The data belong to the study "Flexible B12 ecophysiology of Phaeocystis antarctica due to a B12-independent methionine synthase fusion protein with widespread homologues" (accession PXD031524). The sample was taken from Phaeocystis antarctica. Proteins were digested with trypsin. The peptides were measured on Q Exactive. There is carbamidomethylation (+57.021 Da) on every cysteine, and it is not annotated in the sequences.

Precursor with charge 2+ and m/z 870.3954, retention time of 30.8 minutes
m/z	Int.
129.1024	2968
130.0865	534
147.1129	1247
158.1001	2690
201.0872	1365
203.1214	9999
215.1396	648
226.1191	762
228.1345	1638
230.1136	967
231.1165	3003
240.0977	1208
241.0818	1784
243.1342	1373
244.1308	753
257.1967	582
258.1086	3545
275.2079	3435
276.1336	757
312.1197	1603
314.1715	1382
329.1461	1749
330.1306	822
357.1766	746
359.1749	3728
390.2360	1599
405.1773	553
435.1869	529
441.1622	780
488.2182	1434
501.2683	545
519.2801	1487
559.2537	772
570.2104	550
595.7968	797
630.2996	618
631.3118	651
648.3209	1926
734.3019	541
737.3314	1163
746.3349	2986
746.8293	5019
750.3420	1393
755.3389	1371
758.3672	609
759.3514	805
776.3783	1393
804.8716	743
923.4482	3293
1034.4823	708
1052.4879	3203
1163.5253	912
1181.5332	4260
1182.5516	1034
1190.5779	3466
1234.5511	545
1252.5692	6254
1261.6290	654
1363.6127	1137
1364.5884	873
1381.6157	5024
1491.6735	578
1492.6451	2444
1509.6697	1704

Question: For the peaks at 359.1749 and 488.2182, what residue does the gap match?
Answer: Gap of 129.0433 observed, consistent with residue mass 129.0426 for glutamate (E).

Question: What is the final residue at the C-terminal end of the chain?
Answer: It is lysine (K).

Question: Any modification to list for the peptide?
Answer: No, there is none to report.

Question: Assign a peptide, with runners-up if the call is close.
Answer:
* MVQEAEEFQEEDKK - confident

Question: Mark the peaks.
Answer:
147.1129 → y1
275.2079 → y2
390.2360 → y3
519.2801 → y4
648.3209 → y5
776.3783 → y6
923.4482 → y7
1052.4879 → y8
1181.5332 → y9
1252.5692 → y10
1381.6157 → y11
1509.6697 → y12
755.3389 → y12++
804.8716 → y13++
231.1165 → b2
359.1749 → b3
488.2182 → b4
559.2537 → b5
129.1024 → y1-H2O
130.0865 → y1-NH3
257.1967 → y2-H2O
501.2683 → y4-H2O
758.3672 → y6-H2O
759.3514 → y6-NH3
1034.4823 → y8-H2O
1163.5253 → y9-H2O
1234.5511 → y10-H2O
1363.6127 → y11-H2O
1364.5884 → y11-NH3
1491.6735 → y12-H2O
1492.6451 → y12-NH3
746.3349 → y12-H2O++
746.8293 → y12-NH3++
203.1214 → a2
201.0872 → EA internal
228.1345 → VQ internal
230.1136 → QE-CO internal
240.0977 → QE-H2O internal
244.1308 → DK internal
258.1086 → QE internal
276.1336 → FQ internal
312.1197 → EAE-H2O internal
329.1461 → QEA internal
330.1306 → EAE internal
357.1766 → VQE internal
405.1773 → EFQ internal

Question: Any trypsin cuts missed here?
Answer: Number missed: 1, directly after K13.

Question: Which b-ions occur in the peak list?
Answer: b2, b3, b4 and b5.

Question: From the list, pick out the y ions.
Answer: y1, y2, y3, y4, y5, y6, y7, y8, y9, y10, y11, y12 and y13.